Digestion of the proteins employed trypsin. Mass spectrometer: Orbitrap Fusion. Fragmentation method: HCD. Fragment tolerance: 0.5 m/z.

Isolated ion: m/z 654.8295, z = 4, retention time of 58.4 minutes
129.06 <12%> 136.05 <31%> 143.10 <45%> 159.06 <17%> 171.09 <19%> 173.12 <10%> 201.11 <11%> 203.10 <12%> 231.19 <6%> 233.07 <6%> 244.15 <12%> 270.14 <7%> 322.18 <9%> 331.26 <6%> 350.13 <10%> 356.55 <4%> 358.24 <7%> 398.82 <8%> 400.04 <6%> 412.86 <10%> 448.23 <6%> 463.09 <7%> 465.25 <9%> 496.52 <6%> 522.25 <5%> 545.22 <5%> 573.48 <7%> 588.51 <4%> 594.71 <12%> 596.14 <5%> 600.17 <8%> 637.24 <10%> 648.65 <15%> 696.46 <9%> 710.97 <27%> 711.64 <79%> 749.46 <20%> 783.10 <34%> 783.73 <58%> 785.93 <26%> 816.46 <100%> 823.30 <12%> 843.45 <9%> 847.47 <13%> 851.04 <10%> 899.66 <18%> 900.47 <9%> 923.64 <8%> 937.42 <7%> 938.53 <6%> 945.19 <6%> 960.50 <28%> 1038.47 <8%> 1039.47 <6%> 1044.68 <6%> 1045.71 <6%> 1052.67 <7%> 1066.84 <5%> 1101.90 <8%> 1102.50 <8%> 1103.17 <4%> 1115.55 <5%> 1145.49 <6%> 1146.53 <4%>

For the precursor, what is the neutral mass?
Take the m/z, subtract 1.00728, multiply what remains by 4, and you get 2615.289 Da.

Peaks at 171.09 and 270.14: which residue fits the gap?
Observed 99.05, residue mass 99.07, matched to valine (V).

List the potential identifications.
GIVTDPVRGNLYWTDWNRDNPK, probability 0.99

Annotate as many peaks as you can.
129.06 is y1-H2O, 136.05 is imm. Y, 143.10 is a2, 159.06 is imm. W, 171.09 is b2, 244.15 is y2, 270.14 is b3, 358.24 is y3, 448.23 is b9(2+), 465.25 is y7(2+), 573.48 is y9(2+), 749.46 is y18(3+), 783.10 is y19(3+), 816.46 is y20(3+), 937.42 is b16(2+), 1044.68 is y8, 1145.49 is y9, 1146.53 is y9 13C

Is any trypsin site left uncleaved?
The sequence shows 2: after R8 and R18.